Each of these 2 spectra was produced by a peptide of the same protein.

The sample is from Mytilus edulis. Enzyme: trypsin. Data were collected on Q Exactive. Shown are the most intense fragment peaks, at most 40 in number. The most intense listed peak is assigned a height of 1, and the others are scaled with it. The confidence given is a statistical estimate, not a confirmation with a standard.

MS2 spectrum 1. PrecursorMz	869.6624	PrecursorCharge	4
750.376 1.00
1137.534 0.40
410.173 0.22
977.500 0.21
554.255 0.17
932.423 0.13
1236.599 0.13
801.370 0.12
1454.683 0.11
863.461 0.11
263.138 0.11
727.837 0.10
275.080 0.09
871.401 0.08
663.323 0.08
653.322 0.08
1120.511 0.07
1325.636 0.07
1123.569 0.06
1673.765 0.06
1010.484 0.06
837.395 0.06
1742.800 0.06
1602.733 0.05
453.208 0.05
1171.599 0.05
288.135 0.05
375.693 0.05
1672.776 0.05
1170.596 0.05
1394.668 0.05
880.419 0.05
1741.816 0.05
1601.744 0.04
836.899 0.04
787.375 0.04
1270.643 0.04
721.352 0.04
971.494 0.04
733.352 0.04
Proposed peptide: YVM[Oxidation]PPLYSSLHDISDEFASAVC[Carbamidomethyl]NLPVTYDR [0.99]
Peak labels: y3 = 453.208, y4 = 554.255, y5 = 653.322, y6 = 750.376, y6++ = 375.693, y7 = 863.461, y8 = 977.500, y9 = 1137.534, y10 = 1236.599, y12 = 1394.668, y13++ = 733.352, y15 = 1741.816, b2 = 263.138, b3 = 410.173, b7 = 880.419, b16++ = 932.423, b20++ = 1120.511, internal C[Carbamidomethyl]N = 275.080

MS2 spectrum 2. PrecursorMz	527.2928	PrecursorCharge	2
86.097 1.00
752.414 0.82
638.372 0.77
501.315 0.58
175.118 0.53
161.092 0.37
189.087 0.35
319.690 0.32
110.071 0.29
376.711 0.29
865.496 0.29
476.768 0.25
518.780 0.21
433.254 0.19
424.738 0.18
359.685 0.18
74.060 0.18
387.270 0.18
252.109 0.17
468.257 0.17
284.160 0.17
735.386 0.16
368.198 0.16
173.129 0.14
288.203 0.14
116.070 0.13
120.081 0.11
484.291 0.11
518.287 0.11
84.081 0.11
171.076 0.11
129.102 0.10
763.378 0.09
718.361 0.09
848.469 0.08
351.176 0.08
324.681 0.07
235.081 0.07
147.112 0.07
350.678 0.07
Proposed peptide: TSLNHNVIR [0.99]
Peak labels: y1 = 175.118, y2 = 288.203, y3 = 387.270, y4 = 501.315, y5 = 638.372, y5++ = 319.690, y6 = 752.414, y6++ = 376.711, y7 = 865.496, y7++ = 433.254, y8++ = 476.768, b2 = 189.087, y4-NH3 = 484.291, y6-NH3 = 735.386, y6-NH3++ = 368.198, y7-NH3 = 848.469, y7-NH3++ = 424.738, y8-NH3++ = 468.257, b2-H2O = 171.076, b3-H2O = 284.160, a1 = 74.060, a2 = 161.092, p-H2O++ = 518.287, p-NH3++ = 518.780, internal NH = 252.109, internal HNV = 351.176, imm(L/I) = 86.097, imm(H) = 110.071

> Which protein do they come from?
Uncharacterized protein (MEDL_18151, A0A8S3R3D8).

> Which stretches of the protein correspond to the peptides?
TSLNHNVIR (133-141), YVMPPLYSSLHDISDEFASAVCNLPVTYDR (154-183).

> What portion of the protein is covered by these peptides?
Of the 199 residues in the protein, the peptides cover 39, or 20%.